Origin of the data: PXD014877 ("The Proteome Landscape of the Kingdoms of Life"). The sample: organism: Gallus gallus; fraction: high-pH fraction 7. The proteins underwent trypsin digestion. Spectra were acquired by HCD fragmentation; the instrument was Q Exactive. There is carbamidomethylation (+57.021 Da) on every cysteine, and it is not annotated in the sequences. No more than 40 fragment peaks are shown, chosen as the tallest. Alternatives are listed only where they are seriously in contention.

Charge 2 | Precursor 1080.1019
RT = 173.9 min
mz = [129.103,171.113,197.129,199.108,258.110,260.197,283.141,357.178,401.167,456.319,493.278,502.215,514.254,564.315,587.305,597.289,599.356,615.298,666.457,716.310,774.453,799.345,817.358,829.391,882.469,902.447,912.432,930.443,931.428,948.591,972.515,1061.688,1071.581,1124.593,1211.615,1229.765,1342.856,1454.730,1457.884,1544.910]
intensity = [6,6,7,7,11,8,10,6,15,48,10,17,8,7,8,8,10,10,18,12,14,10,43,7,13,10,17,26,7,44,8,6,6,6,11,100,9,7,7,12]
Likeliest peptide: TPSTDLSDIPALPANPIPVIK [very high, 98%]
PTMs: none
Formula: C98H163N23O31
Calculated monoisotopic mass: 2158.1885 Da
Precursor mass error: +0.3 ppm
Cleavages seen: 10 of 20
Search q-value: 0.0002
Measured neutral mass: 2158.189 Da
Stretches of unproven order: T1-P2, S3-D5, P10-L12, P13-N15, P16-I17, P18-V19, I20-K21
Matched peaks: y1-18 129.103; a2 171.113; int(PV) 197.129; b2 199.108; y2 260.197; int(PAN) 283.141; int(PSTD) 401.167; y4 456.319; int(PANPI) 493.278; b5 502.215; int(PSTDL) 514.254; int(PALPAN) 564.315; a6 587.305; b6-18 597.289; b6 615.298; y6 666.457; b8-18 799.345; b8 817.358; a9 902.447; b9-18 912.432; b9 930.443; y9 948.591; prec-17^2 1071.581; b12 1211.615; y12 1229.765; y13 1342.856; y14 1457.884; y15 1544.910